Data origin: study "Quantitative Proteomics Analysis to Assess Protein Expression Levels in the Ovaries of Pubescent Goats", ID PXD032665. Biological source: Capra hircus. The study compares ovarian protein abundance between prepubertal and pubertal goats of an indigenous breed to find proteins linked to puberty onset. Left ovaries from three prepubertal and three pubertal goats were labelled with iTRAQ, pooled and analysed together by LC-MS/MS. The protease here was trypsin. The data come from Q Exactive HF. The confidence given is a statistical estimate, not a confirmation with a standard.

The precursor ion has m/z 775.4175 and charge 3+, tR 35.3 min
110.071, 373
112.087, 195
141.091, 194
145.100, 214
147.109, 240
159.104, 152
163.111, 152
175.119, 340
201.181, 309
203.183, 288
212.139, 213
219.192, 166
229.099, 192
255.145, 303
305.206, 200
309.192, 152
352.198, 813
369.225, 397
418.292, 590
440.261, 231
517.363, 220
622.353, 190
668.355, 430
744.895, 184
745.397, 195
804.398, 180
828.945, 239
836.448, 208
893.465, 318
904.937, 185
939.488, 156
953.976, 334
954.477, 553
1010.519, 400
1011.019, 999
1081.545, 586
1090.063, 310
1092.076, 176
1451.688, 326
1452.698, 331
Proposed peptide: [iTRAQ8plex]-IVAERPGTN[Deamidated]STGPAPMAPPR
Probability correct: 95%
Alternative assignments: nothing close
Chemical formula: C93[13C]7H166N29[15N]O31S
Monoisotopic mass: 2323.2261 Da
Explained intensity: 60%
Bonds covered: 11 of 19
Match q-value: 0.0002
Peak annotations: {"immonium R-NH3": 112.087, "y1": 175.119, "int PM": 229.099, "y2-NH3": 255.145, "y3-NH3": 352.198, "y3": 369.225, "b1": 418.292, "y4": 440.261, "b2": 517.363, "b9++": 622.353, "y6": 668.355, "b12++": 744.895, "b12++ isotope": 745.397, "y16++": 804.398, "b14++": 828.945, "y8": 836.448, "y9": 893.465, "y19++": 953.976, "y19++ isotope": 954.477, "y11": 1081.545, "y15": 1451.688, "y15 isotope": 1452.698}